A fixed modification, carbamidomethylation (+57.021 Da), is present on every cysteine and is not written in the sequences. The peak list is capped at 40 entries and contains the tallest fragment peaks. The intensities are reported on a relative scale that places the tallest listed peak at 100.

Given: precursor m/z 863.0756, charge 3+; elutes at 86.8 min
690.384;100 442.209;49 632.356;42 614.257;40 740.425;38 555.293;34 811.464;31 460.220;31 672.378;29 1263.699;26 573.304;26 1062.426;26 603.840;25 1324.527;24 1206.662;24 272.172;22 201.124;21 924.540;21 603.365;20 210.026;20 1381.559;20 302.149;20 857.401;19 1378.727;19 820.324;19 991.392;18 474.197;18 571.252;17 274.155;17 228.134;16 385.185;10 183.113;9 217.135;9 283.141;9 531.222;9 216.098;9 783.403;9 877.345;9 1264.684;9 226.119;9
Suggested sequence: [Gln->pyro-Glu]-QGDHNDGLGNAFDGPGGALAHAFLPR [0.90]
Theoretical neutral mass: 2586.2000 Da | Precursor mass error: +1.9 ppm | Backbone bonds with an ion: 12 of 25 | Protein's organism: Homo sapiens
Interpreted peaks:
* 272.172 = y2
* 603.365 = y5
* 740.425 = y6
* 811.464 = y7
* 924.540 = y8
* 1206.662 = y12
* 603.840 = y12++
* 1263.699 = y13
* 632.356 = y13++
* 1378.727 = y14
* 820.324 = b8
* 877.345 = b9
* 991.392 = b10
* 1062.426 = b11
* 1324.527 = b13
* 1381.559 = b14
* 857.401 = precursor-NH3+++
* 228.134 = internal-GLG
* 283.141 = internal-PGGA

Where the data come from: The sample was sourced from Homo sapiens. Recorded for this sample: material: lung tissue; clinical group: lung adenocarcinoma tumor; method: nanoLC-MS/MS, Q Exactive Plus, data-dependent, label-free. Ion dissociation was performed by HCD.